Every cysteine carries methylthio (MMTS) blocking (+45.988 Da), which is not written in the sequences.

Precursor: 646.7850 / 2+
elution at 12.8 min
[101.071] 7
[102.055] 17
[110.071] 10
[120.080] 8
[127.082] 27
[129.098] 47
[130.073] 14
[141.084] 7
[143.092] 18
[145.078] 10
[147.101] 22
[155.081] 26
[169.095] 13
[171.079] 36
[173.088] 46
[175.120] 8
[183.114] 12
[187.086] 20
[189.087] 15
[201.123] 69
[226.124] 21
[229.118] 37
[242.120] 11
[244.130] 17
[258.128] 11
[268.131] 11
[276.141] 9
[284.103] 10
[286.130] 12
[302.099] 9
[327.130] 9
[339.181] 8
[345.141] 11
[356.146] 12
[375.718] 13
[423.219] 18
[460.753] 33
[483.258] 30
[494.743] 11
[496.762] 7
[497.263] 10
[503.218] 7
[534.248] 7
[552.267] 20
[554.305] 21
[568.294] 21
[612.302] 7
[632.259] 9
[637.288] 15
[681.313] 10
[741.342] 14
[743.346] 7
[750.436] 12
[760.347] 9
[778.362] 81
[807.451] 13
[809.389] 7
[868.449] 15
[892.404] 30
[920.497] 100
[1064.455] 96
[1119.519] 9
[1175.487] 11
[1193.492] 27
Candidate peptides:
  VEGDNPEEFEK: almost certain
Modifications: none
Molecular formula: C55H81N13O23
Calculated monoisotopic mass: 1291.5568 Da
Mass error: -1.1 ppm
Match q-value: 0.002
Protein match: Homocysteine/cysteine synthase (MET17, P06106)
Location: 132-142
Protein's organism: Saccharomyces cerevisiae
Neutral mass: 1291.555 Da
Cleavage: one end was not made by the enzyme
Fragment assignments: {"1064.455": "y9", "778.362": "y6", "201.123": "a2", "229.118": "b2", "892.404": "y7", "1193.492": "y10", "552.267": "y4", "102.055": "immonium E", "356.146": "internal-PEE", "1175.487": "y10-H2O", "268.131": "b3-H2O", "681.313": "y5", "632.259": "internal-PEEFE", "327.130": "internal-DNP", "302.099": "internal-EGD", "760.347": "y6-H2O", "120.080": "immonium F"}

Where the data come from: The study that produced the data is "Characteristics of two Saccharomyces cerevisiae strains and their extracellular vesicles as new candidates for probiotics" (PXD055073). organism=Saccharomyces cerevisiae. Sample details: material: extracellular vesicles. Proteolytic enzyme: trypsin. Spectra from Q Exactive.